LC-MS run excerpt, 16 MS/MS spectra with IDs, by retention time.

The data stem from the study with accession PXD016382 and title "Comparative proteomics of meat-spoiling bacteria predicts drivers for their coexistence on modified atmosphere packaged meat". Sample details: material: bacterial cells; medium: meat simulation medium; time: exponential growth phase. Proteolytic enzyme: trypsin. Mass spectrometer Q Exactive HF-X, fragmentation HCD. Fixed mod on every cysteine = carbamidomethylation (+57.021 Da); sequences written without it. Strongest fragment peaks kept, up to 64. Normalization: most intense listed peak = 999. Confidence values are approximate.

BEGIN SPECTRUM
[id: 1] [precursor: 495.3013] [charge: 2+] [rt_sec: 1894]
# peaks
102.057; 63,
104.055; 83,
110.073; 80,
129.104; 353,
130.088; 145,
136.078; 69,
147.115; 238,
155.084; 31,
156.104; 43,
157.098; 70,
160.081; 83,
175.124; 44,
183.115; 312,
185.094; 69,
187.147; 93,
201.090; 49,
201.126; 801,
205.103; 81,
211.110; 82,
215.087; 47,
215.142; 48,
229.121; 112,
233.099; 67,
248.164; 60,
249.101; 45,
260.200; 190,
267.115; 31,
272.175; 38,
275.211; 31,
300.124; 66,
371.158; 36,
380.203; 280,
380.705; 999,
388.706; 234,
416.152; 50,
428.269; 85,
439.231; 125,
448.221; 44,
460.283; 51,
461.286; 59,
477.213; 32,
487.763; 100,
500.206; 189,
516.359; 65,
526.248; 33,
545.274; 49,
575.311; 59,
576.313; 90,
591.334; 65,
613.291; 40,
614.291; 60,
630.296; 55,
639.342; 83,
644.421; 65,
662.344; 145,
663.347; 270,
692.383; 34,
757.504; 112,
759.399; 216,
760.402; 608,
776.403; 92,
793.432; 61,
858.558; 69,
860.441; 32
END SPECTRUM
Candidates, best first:
1. MTLQAGIKK, 90%
Explained peaks: y1 147.115; y2 275.211; y5 516.359; y6 644.421; y7 757.504; y8 858.558; b2 233.099; y1-H2O 129.104; y1-NH3 130.088; b2-H2O 215.087; a2 205.103; immonium M 104.055
Further peaks fit a co-eluting peptide: EVPSDAEIK [z=2] - b2 229.121; y2 260.200; y4 460.283; y5 575.311; y6 662.344; y7 759.399

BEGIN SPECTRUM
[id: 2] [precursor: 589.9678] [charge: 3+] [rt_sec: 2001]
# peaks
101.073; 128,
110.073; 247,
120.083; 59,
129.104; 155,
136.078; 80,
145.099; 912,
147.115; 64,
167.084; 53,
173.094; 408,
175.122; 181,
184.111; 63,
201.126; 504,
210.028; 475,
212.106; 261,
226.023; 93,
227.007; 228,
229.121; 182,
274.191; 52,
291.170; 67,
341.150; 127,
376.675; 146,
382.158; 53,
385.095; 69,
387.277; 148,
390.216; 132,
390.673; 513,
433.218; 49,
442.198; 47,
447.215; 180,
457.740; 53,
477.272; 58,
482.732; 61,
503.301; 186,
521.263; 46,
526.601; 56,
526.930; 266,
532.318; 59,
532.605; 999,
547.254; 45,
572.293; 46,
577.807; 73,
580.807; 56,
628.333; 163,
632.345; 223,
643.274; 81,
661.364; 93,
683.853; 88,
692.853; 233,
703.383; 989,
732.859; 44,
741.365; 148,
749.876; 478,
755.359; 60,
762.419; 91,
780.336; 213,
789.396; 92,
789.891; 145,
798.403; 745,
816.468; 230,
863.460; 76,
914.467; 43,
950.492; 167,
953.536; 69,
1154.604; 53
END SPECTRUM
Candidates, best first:
1. TAPNETSNHIAELSQR, 99%
Explained peaks: y1 175.122; y3 390.216; y4 503.301; y5 632.345; y6 703.383; y7 816.468; y8 953.536; y8^2 477.272; y10 1154.604; y10^2 577.807; y11^2 628.333; y12^2 692.853; y13^2 749.876; y14^2 798.403; y14^3 532.605; b2 173.094; y12-H2O^2 683.853; y13-NH3^2 741.365; y14-H2O^2 789.396; y14-NH3^2 789.891; a2 145.099; internal PN-CO 184.111; internal LS 201.126; internal PN 212.106; internal PNE 341.150; internal PNET 442.198; internal PNETSN 643.274; immonium Q 101.073; immonium H 110.073

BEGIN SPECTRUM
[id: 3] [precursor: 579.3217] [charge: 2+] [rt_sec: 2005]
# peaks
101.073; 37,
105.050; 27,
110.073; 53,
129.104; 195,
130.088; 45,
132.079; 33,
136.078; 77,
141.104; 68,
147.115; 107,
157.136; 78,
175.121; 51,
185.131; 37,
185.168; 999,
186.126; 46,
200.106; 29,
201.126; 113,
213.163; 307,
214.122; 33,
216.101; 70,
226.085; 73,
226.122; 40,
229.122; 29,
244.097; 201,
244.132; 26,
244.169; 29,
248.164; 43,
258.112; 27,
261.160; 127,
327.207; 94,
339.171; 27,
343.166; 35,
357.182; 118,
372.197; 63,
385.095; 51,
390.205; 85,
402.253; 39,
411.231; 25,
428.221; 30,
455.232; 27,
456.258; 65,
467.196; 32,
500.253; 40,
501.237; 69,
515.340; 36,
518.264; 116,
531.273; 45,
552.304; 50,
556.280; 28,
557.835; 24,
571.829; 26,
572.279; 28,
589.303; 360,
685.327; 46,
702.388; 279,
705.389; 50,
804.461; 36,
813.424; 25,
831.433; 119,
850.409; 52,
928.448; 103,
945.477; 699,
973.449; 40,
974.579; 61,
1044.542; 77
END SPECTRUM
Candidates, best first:
1. LVNELAQENK, 99%
Explained peaks: y1 147.115; y2 261.160; y3 390.205; y4 518.264; y5 589.303; y6 702.388; y7 831.433; y8 945.477; y9 1044.542; b2 213.163; b3 327.207; y1-H2O 129.104; y1-NH3 130.088; y2-NH3 244.132; y3-H2O 372.197; y4-H2O 500.253; y4-NH3 501.237; y5-NH3 572.279; y7-H2O 813.424; y8-NH3 928.448; a2 185.168; internal LA-CO 157.136; internal LA 185.131; internal VN-CO 186.126; internal AQ 200.106; internal VN 214.122; internal NE-CO 216.101; internal NE-H2O 226.085; internal NE 244.097; internal QE 258.112; internal NEL-H2O 339.171; internal VNE 343.166; internal NEL 357.182; internal NELA 428.221; immonium Q 101.073

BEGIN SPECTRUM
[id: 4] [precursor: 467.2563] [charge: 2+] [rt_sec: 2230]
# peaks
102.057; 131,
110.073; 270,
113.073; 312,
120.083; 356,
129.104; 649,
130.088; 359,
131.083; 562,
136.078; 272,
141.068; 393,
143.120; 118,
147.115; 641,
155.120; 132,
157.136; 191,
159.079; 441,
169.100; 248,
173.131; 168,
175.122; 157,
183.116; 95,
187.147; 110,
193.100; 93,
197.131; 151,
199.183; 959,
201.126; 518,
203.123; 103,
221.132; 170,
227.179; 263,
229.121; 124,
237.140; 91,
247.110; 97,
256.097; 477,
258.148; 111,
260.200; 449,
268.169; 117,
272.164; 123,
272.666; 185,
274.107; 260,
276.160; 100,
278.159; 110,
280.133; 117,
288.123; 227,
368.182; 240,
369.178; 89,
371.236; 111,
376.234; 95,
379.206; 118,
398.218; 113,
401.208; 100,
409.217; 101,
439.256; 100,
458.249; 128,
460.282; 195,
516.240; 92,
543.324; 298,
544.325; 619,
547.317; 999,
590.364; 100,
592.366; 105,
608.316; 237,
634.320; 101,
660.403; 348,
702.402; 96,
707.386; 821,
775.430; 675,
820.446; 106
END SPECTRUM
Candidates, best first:
1. GTDISAELK, 99%
Explained peaks: y1 147.115; y2 260.200; y4 460.282; y5 547.317; y6 660.403; y7 775.430; b2 159.079; b3 274.107; y1-H2O 129.104; y1-NH3 130.088; y3-H2O 371.236; b2-H2O 141.068; b3-H2O 256.097; b4-H2O 369.178; a2 131.083; precursor-H2O^2 458.249; internal ISA 272.164; internal SAE 288.123; internal ISAE 401.208; immonium E 102.057

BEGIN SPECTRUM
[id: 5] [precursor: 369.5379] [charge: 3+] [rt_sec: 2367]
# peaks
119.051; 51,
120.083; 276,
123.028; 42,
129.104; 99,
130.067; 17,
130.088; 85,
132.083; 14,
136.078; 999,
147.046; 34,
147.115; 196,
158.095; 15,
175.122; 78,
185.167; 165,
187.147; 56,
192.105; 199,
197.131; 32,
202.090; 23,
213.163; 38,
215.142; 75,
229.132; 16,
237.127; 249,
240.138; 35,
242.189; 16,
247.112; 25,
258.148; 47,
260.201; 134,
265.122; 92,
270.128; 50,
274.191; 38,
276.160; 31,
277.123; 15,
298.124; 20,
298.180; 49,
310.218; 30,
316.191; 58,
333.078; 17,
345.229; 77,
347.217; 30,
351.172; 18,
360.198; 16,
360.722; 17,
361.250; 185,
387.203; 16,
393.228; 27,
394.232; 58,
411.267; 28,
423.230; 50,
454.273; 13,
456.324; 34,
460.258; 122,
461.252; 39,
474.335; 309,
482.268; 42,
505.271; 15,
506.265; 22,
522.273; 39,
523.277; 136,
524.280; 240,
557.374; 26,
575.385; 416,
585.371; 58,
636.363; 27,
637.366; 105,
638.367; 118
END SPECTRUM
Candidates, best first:
1. EKELFDAVR, 90%
Explained peaks: y1 175.122; y2 274.191; y3 345.229; y4 460.258; b2 258.148; y1-NH3 158.095; b2-H2O 240.138; b4-H2O 482.268; immonium F 120.083

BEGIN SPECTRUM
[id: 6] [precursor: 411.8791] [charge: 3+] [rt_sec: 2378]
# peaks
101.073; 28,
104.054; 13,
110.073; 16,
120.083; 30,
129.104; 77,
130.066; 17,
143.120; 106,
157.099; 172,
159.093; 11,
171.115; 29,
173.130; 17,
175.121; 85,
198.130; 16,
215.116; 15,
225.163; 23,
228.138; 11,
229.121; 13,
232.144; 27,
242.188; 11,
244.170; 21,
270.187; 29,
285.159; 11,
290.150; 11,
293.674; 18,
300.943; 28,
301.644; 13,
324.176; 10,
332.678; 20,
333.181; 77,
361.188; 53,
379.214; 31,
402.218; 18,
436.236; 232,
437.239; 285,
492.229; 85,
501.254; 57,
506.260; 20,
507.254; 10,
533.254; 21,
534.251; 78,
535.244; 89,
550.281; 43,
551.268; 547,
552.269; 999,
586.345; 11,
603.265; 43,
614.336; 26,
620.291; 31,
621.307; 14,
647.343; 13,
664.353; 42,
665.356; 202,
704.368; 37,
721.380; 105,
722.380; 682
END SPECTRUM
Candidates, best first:
1. KGEWIQMADR, 90%
Explained peaks: y1 175.121; y2 290.150; y3 361.188; y4 492.229; y5 620.291; b4 501.254; b5 614.336; y5-NH3 603.265; y5-H2O^2 301.644; a5 586.345; immonium Q 101.073; immonium M 104.054; immonium W 159.093

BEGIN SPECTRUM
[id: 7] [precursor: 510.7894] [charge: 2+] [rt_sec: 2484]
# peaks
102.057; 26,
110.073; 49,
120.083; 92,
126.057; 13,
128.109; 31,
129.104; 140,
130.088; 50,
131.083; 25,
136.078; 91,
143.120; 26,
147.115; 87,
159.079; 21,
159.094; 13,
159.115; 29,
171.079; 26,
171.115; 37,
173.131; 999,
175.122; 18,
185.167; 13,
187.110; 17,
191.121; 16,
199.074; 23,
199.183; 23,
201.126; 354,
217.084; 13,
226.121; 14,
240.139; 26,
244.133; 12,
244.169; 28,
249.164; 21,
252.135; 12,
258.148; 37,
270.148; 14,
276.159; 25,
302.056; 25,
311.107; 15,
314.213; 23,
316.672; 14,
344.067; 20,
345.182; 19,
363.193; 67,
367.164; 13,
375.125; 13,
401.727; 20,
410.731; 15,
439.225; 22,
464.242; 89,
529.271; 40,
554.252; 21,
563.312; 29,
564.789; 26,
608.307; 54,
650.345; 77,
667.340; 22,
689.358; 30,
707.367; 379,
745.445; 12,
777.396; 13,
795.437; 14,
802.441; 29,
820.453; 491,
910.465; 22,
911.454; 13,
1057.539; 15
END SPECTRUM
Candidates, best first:
1. SILGSVTSEK, 99%
Explained peaks: y1 147.115; y2 276.159; y3 363.193; y4 464.242; y5 563.312; y6 650.345; y7 707.367; y8 820.453; y8^2 410.731; b2 201.126; b3 314.213; y1-H2O 129.104; y1-NH3 130.088; y2-H2O 258.148; y3-H2O 345.182; y6-H2O^2 316.672; y7-H2O 689.358; y8-H2O 802.441; y8-H2O^2 401.727; a2 173.131; internal LG-CO 143.120; internal SV-CO 159.115; internal LG 171.115; internal SV 187.110; internal GSV-H2O 226.121; internal GSV 244.133; immonium E 102.057
Further peaks fit a co-eluting peptide: ESVSAFDKIDYEK [z=3] - b2 217.084; y3 439.225; y4 554.252; y5 667.340; y6 795.437; y7 910.465; y8 1057.539

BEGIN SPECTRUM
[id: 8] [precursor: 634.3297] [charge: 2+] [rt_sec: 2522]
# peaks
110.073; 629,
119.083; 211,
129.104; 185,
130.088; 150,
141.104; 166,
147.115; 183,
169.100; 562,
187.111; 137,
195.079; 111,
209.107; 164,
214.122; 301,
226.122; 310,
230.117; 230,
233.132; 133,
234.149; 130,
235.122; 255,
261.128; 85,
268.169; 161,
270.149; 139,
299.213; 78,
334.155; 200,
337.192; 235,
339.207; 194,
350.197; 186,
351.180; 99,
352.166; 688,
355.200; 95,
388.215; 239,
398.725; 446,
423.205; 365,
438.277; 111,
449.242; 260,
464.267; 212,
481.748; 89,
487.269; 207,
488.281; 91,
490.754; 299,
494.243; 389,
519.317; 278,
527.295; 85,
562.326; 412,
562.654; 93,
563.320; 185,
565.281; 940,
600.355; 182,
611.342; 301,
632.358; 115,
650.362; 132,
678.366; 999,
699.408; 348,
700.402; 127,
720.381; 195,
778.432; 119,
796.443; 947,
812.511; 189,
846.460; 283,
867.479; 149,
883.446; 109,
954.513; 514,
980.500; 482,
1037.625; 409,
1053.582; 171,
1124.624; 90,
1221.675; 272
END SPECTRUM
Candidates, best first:
1. SSIPYTMVGGQK, 90%
Explained peaks: y1 147.115; y7 720.381; y8 883.446; y9 980.500; y9^2 490.754; y1-H2O 129.104; y1-NH3 130.088; y9-H2O^2 481.748; b3-H2O 270.149
Further peaks fit a co-eluting peptide: DVHAAAIPAVSAPHLGSASK [z=3] - y2 234.149; b3 352.166; b4 423.205; y5 449.242; b5 494.243; y6 562.326; b6 565.281; b7 678.366; y8 796.443; b9 846.460; y9 867.479; y10 954.513; y11 1053.582; y12 1124.624; y13 1221.675

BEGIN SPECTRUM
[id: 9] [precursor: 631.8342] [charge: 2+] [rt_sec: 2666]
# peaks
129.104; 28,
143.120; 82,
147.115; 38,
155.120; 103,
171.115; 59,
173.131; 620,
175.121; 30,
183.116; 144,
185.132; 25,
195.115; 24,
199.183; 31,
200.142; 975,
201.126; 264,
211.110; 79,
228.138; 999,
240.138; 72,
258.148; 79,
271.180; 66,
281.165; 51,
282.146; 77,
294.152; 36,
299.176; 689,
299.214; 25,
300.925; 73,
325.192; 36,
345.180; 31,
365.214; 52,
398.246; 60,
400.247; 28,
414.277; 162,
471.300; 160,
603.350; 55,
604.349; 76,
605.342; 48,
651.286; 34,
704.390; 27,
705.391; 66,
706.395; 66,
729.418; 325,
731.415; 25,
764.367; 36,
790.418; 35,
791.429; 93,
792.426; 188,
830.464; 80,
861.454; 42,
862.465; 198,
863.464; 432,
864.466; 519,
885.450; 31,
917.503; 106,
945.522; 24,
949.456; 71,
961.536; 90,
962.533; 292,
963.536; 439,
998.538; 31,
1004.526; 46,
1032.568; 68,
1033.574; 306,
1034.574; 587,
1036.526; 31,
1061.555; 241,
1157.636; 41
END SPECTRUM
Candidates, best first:
1. SLLGQLNQDM[Oxidation]K, 90%
Explained peaks: y1 147.115; y2 294.152; y5 651.286; y6 764.367; y8 949.456; b2 201.126; y1-H2O 129.104; y3-CH4SO 345.180; y8-CH4SO 885.450; y9-CH4SO 998.538; b2-H2O 183.116; a2 173.131

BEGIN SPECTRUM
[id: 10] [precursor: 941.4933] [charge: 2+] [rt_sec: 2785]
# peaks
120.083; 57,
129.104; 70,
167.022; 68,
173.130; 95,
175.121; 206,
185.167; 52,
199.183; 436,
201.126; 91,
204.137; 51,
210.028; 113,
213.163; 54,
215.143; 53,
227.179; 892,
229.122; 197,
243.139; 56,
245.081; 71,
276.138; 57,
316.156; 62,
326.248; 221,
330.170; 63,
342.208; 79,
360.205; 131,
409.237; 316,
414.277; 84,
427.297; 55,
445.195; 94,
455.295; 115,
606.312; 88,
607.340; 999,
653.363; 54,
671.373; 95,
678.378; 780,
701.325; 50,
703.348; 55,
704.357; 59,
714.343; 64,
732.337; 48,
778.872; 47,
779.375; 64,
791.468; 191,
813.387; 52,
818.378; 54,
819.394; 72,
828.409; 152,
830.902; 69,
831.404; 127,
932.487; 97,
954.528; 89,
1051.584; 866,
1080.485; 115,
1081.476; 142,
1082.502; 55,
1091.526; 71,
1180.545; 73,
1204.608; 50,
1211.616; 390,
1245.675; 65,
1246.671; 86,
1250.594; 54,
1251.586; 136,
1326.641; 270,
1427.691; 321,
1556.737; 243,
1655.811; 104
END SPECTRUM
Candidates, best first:
1. LLVETDCPYLAPTPHR, 99%
Explained peaks: y1 175.121; y3 409.237; y5 607.340; y6 678.378; y7 791.468; y8 954.528; y9 1051.584; y10 1211.616; y10^2 606.312; y11 1326.641; y12 1427.691; y13 1556.737; y13^2 778.872; y14 1655.811; y14^2 828.409; b2 227.179; b3 326.248; b4 455.295; b6 671.373; b7 831.404; b9 1091.526; b10 1204.608; b6-H2O 653.363; b7-H2O 813.387; a2 199.183; a4 427.297; precursor-H2O^2 932.487; internal LV-CO 185.167; internal VE-CO 201.126; internal LV 213.163; internal VE 229.122; internal VET 330.170; internal LVE 342.208; y13^2 iso1 779.375

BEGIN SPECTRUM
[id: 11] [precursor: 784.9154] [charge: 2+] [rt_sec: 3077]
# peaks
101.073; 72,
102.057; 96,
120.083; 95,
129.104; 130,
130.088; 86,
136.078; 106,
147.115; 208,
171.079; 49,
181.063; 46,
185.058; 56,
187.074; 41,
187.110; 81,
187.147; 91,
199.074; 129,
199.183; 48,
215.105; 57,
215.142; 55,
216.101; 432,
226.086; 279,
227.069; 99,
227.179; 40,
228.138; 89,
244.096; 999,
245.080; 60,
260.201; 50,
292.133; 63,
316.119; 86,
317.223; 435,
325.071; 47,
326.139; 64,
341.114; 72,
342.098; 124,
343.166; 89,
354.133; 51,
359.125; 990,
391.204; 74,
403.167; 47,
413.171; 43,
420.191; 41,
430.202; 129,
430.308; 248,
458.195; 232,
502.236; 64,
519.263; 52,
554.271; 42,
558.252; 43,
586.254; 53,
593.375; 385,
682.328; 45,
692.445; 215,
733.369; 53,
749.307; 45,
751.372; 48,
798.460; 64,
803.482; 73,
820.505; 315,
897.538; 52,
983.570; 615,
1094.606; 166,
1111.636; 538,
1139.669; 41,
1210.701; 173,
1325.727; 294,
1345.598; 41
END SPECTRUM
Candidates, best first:
1. NEDVQYQVYIGLK, 99%
Explained peaks: y1 147.115; y2 260.201; y3 317.223; y4 430.308; y5 593.375; y6 692.445; y7 820.505; y8 983.570; y9 1111.636; y10 1210.701; y11 1325.727; b2 244.096; b3 359.125; b4 458.195; b5 586.254; y1-H2O 129.104; y1-NH3 130.088; y7-NH3 803.482; y9-NH3 1094.606; b2-H2O 226.086; b2-NH3 227.069; b3-H2O 341.114; b3-NH3 342.098; a2 216.101; a4 430.202; internal DV-CO 187.110; internal DV 215.105; internal VQ 228.138; internal ED 245.080; internal QY 292.133; internal DVQ 343.166; internal VQY 391.204; internal QYQ 420.191; internal VQYQ 519.263; internal YQVY 554.271; immonium Q 101.073; immonium E 102.057; immonium Y 136.078

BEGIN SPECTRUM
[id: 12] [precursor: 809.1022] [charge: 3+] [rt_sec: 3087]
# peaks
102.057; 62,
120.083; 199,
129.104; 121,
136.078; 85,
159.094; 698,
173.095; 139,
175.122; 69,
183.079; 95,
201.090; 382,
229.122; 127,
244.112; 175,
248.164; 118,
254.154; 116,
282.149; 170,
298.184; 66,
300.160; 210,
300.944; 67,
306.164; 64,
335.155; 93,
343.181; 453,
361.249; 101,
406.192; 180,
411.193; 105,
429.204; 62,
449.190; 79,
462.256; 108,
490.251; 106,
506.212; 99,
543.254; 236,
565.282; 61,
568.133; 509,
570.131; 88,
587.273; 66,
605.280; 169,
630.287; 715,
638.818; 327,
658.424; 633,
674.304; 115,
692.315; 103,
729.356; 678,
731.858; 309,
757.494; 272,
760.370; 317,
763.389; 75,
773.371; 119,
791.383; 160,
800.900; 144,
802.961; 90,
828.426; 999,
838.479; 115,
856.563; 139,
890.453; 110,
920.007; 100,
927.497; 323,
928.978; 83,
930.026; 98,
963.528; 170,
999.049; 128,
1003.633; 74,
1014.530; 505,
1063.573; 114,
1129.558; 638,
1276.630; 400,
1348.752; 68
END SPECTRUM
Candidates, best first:
1. EAVEASYAAGKTDEFVVPTVITK, 99%
Explained peaks: y2 248.164; y3 361.249; y6 658.424; y7 757.494; y8 856.563; y9 1003.633; y12 1348.752; y15^2 802.961; y16^2 838.479; y17^2 920.007; y18^2 963.528; y19^2 999.049; y20^2 1063.573; b2 201.090; b3 300.160; b4 429.204; b6 587.273; y1-H2O 129.104; b2-H2O 183.079; b3-H2O 282.149; b4-H2O 411.193; a1 102.057; a2 173.095; immonium F 120.083; immonium Y 136.078
Further peaks fit a co-eluting peptide: VGWFDSVVVSHACR [z=2] - y1 175.122; y2 335.155; b3 343.181; y3 406.192; b4 490.251; y4 543.254; b5 605.280; y5 630.287; b6 692.315; y6 729.356; b7 791.383; y7 828.426; b8 890.453; y8 927.497; y9 1014.530; y10 1129.558; y11 1276.630

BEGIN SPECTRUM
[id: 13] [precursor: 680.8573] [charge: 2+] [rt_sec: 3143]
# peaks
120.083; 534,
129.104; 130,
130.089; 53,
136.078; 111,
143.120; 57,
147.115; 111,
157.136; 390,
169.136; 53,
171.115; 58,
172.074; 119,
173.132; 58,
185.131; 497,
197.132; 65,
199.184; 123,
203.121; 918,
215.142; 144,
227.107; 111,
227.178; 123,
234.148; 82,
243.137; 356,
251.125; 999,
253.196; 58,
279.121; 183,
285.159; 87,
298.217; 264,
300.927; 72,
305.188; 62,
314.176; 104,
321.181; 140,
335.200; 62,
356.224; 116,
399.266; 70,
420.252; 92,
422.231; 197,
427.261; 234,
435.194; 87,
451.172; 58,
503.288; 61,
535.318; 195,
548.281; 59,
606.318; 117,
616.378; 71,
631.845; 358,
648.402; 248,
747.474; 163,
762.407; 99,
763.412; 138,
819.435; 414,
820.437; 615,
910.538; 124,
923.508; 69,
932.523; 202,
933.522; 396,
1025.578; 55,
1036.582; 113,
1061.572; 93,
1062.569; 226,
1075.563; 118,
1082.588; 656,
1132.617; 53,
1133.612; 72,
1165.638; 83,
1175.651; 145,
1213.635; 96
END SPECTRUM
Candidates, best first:
1. FMGDYVILSTSK, 99%
Explained peaks: y1 147.115; y2 234.148; y3 335.200; y4 422.231; y5 535.318; y6 648.402; y7 747.474; y8 910.538; y10 1082.588; y11 1213.635; b2 279.121; b4 451.172; y1-H2O 129.104; y1-NH3 130.089; a2 251.125; internal GDYV 435.194; immonium F 120.083; immonium Y 136.078
Further peaks fit a co-eluting peptide: AILELGGVADVSSK [z=2] - b2 185.131; b3 298.217; y3 321.181; y4 420.252; b4 427.261; y6 606.318; y8 762.407; y9 819.435; y10 932.523

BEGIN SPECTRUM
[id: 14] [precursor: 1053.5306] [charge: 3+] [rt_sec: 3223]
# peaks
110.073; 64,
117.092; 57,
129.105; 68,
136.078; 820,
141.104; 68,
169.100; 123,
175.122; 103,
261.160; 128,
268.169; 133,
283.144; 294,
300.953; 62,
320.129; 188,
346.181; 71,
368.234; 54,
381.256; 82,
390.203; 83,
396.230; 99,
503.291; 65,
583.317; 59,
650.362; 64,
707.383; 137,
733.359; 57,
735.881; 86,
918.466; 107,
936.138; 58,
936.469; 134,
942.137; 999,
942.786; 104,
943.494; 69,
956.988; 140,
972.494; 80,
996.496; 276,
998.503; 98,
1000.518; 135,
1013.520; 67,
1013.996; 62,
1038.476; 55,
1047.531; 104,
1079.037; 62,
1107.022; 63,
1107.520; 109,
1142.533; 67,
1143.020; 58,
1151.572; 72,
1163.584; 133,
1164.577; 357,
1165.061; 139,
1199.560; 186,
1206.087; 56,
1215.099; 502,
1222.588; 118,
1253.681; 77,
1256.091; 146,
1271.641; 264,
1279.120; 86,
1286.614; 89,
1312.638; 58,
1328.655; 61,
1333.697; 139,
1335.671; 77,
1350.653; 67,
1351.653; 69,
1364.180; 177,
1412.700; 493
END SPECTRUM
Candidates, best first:
1. FPTIKDENGEDVEITHGLYGPLLENSDR, 99%
Explained peaks: y1 175.122; y6 733.359; y8 943.494; y9 1000.518; y10 1163.584; y12 1333.697; y13^2 735.881; y19^2 1079.037; y21^2 1164.577; y23^2 1286.614; y24^2 1350.653; b3 346.181; b18^2 998.503; precursor-H2O^3 1047.531; internal GPL 268.169; internal GPLL 381.256; immonium H 110.073; immonium Y 136.078

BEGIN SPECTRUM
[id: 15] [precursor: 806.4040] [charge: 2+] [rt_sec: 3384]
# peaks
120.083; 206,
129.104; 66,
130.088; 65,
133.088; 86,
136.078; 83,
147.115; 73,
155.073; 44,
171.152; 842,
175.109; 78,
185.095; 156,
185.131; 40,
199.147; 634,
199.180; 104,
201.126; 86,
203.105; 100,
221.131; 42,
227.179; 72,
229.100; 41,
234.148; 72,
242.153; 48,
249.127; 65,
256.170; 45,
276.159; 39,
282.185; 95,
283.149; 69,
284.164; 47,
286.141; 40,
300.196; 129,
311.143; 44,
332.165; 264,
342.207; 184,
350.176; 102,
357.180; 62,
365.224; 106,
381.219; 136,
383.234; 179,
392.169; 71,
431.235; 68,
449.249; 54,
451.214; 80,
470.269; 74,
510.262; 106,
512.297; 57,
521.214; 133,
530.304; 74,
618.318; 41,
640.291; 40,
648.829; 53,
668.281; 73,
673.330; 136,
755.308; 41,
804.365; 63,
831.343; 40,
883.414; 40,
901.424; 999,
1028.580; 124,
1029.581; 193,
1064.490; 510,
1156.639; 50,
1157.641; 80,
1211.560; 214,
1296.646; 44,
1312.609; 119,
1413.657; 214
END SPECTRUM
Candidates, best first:
1. VVTTFYPMYEFSK, 99%
Explained peaks: y1 147.115; y2 234.148; y3 381.219; y4 510.262; y5 673.330; y6 804.365; y7 901.424; y7^2 451.214; y8 1064.490; y9 1211.560; y10 1312.609; y11 1413.657; b2 199.147; b3 300.196; y1-H2O 129.104; y1-NH3 130.088; y7-H2O 883.414; b3-H2O 282.185; b4-H2O 383.234; b5-H2O 530.304; a2 171.152; internal TT-CO 175.109; internal TT-H2O 185.095; internal VT 201.126; internal TT 203.105; internal TF-CO 221.131; internal TF 249.127; internal FY-CO 283.149; internal FY 311.143; internal TTF-H2O 332.165; internal TTF 350.176; internal YPM 392.169; internal VTTF 449.249; internal PMYE 521.214; internal PMYEF 668.281; immonium F 120.083; immonium Y 136.078

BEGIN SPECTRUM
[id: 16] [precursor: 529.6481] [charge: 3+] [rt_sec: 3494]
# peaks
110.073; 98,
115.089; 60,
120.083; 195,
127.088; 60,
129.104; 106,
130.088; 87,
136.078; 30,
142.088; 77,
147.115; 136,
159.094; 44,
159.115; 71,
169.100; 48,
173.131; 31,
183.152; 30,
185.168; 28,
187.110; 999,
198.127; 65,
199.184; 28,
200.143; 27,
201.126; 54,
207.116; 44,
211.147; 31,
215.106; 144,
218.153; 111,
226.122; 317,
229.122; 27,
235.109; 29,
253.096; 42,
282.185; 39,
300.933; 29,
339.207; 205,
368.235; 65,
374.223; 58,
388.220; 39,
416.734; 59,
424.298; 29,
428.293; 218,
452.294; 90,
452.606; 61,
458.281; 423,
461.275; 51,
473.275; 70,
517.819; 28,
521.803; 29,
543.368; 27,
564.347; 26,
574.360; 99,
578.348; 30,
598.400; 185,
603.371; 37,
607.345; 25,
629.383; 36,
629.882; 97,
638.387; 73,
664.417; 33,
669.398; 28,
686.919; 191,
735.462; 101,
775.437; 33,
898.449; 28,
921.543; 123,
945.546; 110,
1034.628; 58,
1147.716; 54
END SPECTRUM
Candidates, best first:
1. DVPQLIWHGLPLAK, 99%
Explained peaks: y1 147.115; y2 218.153; y4 428.293; y6 598.400; y7 735.462; y7^2 368.235; y8 921.543; y8^2 461.275; y9 1034.628; y9^2 517.819; y10 1147.716; y10^2 574.360; y11^2 638.387; y12^2 686.919; y12^3 458.281; b2 215.106; y1-H2O 129.104; y1-NH3 130.088; y2-H2O 200.143; y2-NH3 201.126; y11-NH3^2 629.882; a2 187.110; internal LP-CO 183.152; internal PQ-CO 198.127; internal LP 211.147; internal PQ 226.122; internal PLA 282.185; internal PQL 339.207; internal PQLI 452.294; internal PQLIWH 775.437; immonium H 110.073; immonium W 159.094